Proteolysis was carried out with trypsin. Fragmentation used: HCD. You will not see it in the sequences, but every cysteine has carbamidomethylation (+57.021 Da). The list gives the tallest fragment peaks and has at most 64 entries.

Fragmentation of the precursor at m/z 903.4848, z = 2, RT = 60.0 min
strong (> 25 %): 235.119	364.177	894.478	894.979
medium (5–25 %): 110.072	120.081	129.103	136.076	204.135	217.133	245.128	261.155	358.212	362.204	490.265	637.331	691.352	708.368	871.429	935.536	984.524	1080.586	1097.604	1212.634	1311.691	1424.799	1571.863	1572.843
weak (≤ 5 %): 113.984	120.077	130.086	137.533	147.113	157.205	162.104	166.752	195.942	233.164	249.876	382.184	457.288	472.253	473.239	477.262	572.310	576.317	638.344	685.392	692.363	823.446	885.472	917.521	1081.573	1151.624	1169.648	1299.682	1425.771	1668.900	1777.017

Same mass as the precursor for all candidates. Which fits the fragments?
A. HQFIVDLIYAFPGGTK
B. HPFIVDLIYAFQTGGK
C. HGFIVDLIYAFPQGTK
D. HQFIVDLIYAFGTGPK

B (HPFIVDLIYAFQTGGK). Matched ions (b and y): 4 for A, 19 for B, 2 for C and 3 for D.

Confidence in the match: secure
Fragment ions: 110.072 -> imm H, 120.081 -> imm F, 129.103 -> y1-H2O, 130.086 -> y1-NH3, 136.076 -> imm Y, 147.113 -> y1, 204.135 -> y2, 217.133 -> int PF-CO, 235.119 -> b2, 245.128 -> int PF, 261.155 -> y3, 358.212 -> int PFI, 362.204 -> y4, 364.177 -> b3-H2O, 382.184 -> b3, 472.253 -> y5-H2O, 473.239 -> y5-NH3, 477.262 -> b4-H2O, 490.265 -> y5, 572.310 -> int PFIVD, 576.317 -> b10-H2O++, 637.331 -> y6, 685.392 -> int PFIVDL, 691.352 -> b6-H2O, 708.368 -> y7, 871.429 -> y8, 894.478 -> precursor-H2O++, 894.979 -> precursor-NH3++, 917.521 -> b8-H2O, 935.536 -> b8, 984.524 -> y9, 1080.586 -> b9-H2O, 1097.604 -> y10, 1151.624 -> b10-H2O, 1169.648 -> b10, 1212.634 -> y11, 1311.691 -> y12, 1424.799 -> y13, 1571.863 -> y14, 1668.900 -> y15